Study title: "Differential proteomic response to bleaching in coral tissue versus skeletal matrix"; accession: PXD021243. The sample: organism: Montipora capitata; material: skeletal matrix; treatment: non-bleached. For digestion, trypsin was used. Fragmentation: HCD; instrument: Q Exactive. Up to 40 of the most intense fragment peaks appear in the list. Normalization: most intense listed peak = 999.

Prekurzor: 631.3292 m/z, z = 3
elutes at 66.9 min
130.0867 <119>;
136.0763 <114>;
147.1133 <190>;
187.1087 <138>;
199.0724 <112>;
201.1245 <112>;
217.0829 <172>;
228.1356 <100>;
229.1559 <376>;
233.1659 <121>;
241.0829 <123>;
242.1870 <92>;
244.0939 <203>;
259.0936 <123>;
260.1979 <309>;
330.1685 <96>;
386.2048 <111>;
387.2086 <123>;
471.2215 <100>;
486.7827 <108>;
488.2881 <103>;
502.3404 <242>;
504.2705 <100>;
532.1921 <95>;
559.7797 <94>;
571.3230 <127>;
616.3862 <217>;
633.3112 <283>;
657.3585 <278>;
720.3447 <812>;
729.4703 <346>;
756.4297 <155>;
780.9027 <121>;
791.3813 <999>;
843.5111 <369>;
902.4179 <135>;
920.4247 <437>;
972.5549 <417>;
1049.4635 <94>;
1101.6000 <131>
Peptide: KLFIGGLNEEASEEDIK (almost certain, 99%)
Elemental formula: C83H134N20O30
Mass error: +4.4 ppm
Matched intensity: 73%
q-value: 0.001
Residues whose order the peaks leave open: K1-L2, F3-I4, E14-D15
Annotated peaks: y7 = 791.3813, y6 = 720.3447, y8 = 920.4247, b9 = 972.5549, b8 = 843.5111, b7 = 729.4703, y2 = 260.1979, y5 = 633.3112, b4 = 502.3404, b6 = 616.3862, int(NE) = 244.0939, y1 = 147.1133, int(SE) = 217.0829, y8-H2O = 902.4179, b10 = 1101.6000, int(EE) = 259.0936, int(EE-H2O) = 241.0829, y1-NH3 = 130.0867, int(SE-H2O) = 199.0724, b9^2 = 486.7827, y4 = 504.2705, int(LN) = 228.1356, y9 = 1049.4635, b2 = 242.1870